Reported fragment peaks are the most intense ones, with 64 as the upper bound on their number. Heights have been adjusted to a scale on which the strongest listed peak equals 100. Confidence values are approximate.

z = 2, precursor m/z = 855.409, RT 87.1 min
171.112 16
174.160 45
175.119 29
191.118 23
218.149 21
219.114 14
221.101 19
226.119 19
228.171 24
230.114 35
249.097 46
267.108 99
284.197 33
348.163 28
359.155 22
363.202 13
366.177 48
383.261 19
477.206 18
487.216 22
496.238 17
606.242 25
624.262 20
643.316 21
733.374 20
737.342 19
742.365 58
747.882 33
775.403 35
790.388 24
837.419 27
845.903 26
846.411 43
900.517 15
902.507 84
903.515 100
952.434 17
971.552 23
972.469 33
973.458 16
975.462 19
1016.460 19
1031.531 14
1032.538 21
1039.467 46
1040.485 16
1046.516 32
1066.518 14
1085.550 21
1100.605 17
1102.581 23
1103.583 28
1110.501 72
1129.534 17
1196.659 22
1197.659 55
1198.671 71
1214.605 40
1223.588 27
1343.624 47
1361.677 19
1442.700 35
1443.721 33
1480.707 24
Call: EHVEEISELFYDAK as its M+1 isotope [0.90]
Molecular formula: C77H113N17O27 | Monoisotopic mass: 1707.7992 Da | Precursor neutral mass: 1708.803 Da (M+1 peak)
Ions assigned:
  267.108 b2
  366.177 b3
  1343.624 y11
  249.097 b2-H2O
  846.411 precursor-H2O++ M+1
  1214.605 y10
  1442.700 y12
  972.469 y8
  348.163 b3-H2O
  845.903 precursor-H2O++
  606.242 b5-H2O
  790.388 y13++
  218.149 y2
  643.316 y5
  1085.550 y9
  624.262 b5
  737.342 b6
  477.206 b8++
  496.238 y4
  1066.518 b9
Likely co-fragmented peptide: TQEQLASEM(+15.99)AELTSR (2+, m/z 855.40): y1 175.119, b2 230.114, b3 359.155, b4 487.216, y8 952.434, y9 1039.467, y10 1110.501, y11 1223.588

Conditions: Species sampled: Cricetulus griseus. Conditions of this sample: strain: CHO-K1 (monoclonal antibody producing); material: cells; medium: SFM-II; treatment: temperature shift to 31 °C. Peptides were generated by digestion with trypsin. MS2 spectra: HCD, acquired on Orbitrap Eclipse.